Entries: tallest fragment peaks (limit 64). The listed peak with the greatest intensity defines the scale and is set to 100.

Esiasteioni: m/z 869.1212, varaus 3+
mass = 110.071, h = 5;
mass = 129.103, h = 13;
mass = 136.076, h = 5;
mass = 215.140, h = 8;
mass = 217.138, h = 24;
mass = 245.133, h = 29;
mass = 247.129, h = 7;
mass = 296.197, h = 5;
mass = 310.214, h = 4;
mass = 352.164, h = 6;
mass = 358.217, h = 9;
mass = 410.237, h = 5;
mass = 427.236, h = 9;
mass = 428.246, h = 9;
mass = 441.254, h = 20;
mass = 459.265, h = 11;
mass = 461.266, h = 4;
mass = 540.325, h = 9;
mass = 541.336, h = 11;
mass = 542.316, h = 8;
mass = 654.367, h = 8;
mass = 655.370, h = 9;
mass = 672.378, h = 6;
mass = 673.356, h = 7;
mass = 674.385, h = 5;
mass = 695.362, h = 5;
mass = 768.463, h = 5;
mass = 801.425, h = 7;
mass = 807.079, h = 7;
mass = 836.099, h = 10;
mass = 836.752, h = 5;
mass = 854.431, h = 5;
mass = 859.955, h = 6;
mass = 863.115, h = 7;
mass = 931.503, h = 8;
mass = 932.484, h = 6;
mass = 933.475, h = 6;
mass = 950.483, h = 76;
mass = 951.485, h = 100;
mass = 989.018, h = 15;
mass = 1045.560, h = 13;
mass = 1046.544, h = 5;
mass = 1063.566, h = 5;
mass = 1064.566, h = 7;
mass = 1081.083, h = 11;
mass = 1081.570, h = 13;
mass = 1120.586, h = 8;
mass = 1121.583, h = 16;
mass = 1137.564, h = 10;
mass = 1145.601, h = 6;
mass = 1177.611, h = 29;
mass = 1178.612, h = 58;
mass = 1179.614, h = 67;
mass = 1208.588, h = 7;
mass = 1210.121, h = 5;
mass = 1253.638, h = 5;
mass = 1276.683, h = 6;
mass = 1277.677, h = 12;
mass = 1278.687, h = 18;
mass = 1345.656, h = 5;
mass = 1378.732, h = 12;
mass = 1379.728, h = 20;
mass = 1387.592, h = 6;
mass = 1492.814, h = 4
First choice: VSEEAIDFIKKHAGGTGSFVRVEE, probability 0.90
Formula: C115H181N31O38
Calculated mass: 2604.3184 Da
Mass error: +9.0 ppm
Measured neutral mass: 2604.342 Da
Residues whose order the peaks leave open: F8-I9, G14-E24
Fragment matches: 110.071 = imm(H); 801.425 = y15++; 807.079 = y22+++; 836.099 = y23+++; 863.115 = precursor-H2O+++; 931.503 = y17++; 989.018 = y18++; 1045.560 = y19++; 1081.083 = y20++; 1137.564 = y11; 1145.601 = y21++; 1208.588 = y12; 1210.121 = y22++; 1253.638 = y23++; 1345.656 = y13; 1379.728 = b12-H2O
Likely co-fragmented peptide: MIITVGGLPGTGTTTTSK (2+, m/z 867.97): 245.133 = b2; 358.217 = b3; 459.265 = b4; 672.378 = b7; 695.362 = y7; 950.483 = y10; 1063.566 = y11; 1120.586 = y12; 1177.611 = y13; 1276.683 = y14

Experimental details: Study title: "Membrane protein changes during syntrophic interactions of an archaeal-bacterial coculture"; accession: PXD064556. Species listed for the study: Nitratidesulfovibrio vulgaris str. Hildenborough and Methanococcus maripaludis S2. Experimental condition: treatment: monoculture; material: whole cells; medium: CCMA medium, anaerobic, 37 °C; time: stationary phase. Enzymatic digestion was performed using trypsin. Spectra were acquired by HCD fragmentation; the instrument was Orbitrap Exploris 480.